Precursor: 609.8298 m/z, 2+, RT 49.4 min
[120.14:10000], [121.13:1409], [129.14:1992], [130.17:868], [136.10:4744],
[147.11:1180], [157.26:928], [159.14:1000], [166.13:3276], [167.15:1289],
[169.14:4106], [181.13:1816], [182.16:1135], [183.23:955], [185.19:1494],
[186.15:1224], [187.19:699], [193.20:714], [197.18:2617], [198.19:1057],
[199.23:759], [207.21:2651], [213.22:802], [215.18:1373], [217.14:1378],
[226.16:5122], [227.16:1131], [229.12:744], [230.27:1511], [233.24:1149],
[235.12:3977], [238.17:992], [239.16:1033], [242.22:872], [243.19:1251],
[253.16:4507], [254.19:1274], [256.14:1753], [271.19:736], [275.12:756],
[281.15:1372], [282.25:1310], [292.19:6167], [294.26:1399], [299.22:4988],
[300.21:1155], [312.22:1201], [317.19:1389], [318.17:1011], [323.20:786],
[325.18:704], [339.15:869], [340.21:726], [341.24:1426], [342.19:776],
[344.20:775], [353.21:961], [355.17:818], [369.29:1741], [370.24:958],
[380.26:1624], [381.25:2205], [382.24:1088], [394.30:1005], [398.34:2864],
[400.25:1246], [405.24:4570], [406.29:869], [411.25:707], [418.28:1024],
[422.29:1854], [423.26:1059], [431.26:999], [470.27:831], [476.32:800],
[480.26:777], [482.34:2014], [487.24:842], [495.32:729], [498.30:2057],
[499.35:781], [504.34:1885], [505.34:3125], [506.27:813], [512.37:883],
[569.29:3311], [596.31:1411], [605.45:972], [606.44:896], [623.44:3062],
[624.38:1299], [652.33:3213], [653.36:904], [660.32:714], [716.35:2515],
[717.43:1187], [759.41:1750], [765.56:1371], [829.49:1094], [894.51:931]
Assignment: QGLVPQPVFSF
Estimated probability: 99%
Runners-up: none
Mods: none; Molecular formula: C59H87N13O15; Share of listed intensity explained: 29%; Species: Apis mellifera
Matched peaks: 120.14: imm(F), 166.13: y1, 169.14: b2-NH3, 186.15: b2, 235.12: y2-H2O, 253.16: y2, 271.19: a3, 281.15: b3-H2O, 299.22: b3, 380.26: b4-H2O, 381.25: b4-NH3, 398.34: b4, 400.25: y3, 495.32: b5, 596.31: y5, 623.44: b6, 624.38: b6 M+1

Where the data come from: The sample analysed here came from Apis mellifera. The study maps the cell surface proteome (surfaceome) of honey bee hemocytes to catalogue proteins that mediate immune cell interactions. Hemocytes were shaved with trypsin to release surface peptides, which were analysed by shotgun proteomics alongside transcriptomics. Sample conditions: material: hemocytes; extract: cell-surface tryptic shaving peptides. enzyme=trypsin. MS2 spectra: HCD, acquired on Orbitrap Exploris 240. Expect fragment mass errors of up to 0.5 m/z.